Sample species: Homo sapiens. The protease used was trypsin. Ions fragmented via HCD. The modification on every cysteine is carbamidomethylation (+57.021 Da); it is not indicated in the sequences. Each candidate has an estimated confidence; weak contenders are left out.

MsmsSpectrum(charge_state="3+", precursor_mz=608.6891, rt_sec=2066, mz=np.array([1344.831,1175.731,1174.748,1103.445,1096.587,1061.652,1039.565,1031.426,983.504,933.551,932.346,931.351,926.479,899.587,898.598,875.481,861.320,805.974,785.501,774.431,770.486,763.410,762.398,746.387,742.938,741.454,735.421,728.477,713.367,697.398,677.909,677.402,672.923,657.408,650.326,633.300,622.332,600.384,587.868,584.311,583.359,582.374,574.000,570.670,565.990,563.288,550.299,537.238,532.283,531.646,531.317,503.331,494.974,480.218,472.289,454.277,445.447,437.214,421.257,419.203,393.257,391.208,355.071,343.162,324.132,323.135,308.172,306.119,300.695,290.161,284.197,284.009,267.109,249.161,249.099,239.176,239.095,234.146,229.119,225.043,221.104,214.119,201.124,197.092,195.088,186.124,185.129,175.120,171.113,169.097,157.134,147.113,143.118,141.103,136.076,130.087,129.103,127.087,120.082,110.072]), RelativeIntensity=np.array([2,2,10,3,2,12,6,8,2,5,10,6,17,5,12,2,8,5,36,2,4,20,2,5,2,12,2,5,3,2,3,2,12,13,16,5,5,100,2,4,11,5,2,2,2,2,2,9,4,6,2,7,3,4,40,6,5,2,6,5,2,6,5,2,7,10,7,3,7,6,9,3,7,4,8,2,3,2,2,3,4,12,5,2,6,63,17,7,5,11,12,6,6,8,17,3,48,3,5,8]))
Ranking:
* NVEHGIIYIGKPSLRK (99%)
Modified residues: none
Chemical formula: C83H138N24O22
Precursor error: +2.0 ppm
Share of listed intensity explained: 68%
Backbone bonds with an ion: 12 of 15
From protein: Calcium uptake protein 2, mitochondrial (MICU2, Q8IYU8)
Protein positions: 72-87
Taxon: Homo sapiens
Assignments: 110.072 = immonium H | 129.103 = y1-18 | 130.087 = y1-17 | 136.076 = immonium Y | 143.118 = int. GI-28 | 147.113 = y1 | 171.113 = int. GI | 186.124 = a2 | 195.088 = int. HG | 197.092 = b2-17 | 201.124 = int. SL | 214.119 = b2 | 229.119 = int. VE | 249.099 = int. EH-18 | 267.109 = int. EH | 284.197 = int. GII | 300.695 = y5^2 | 306.119 = int. EHG-18 | 308.172 = int. HGI | 324.132 = int. EHG | 343.162 = b3 | 393.257 = y7^2 | 421.257 = int. HGII | 437.214 = int. EHGI | 454.277 = int. PSLR | 480.218 = b4 | 503.331 = y4 | 537.238 = b5 | 582.374 = y5-18 | 583.359 = y5-17 | 587.868 = y10^2 | 600.384 = y5 | 622.332 = a6 | 633.300 = b6-17 | 650.326 = b6 | 672.923 = y12^2 | 728.477 = y6 | 735.421 = a7 | 741.454 = y13^2 | 746.387 = b7-17 | 763.410 = b7 | 785.501 = y7 | 805.974 = y14^2 | 898.598 = y8 | 926.479 = b8 | 1039.565 = b9 | 1061.652 = y9 | 1096.587 = b10 | 1174.748 = y10 | 1344.831 = y12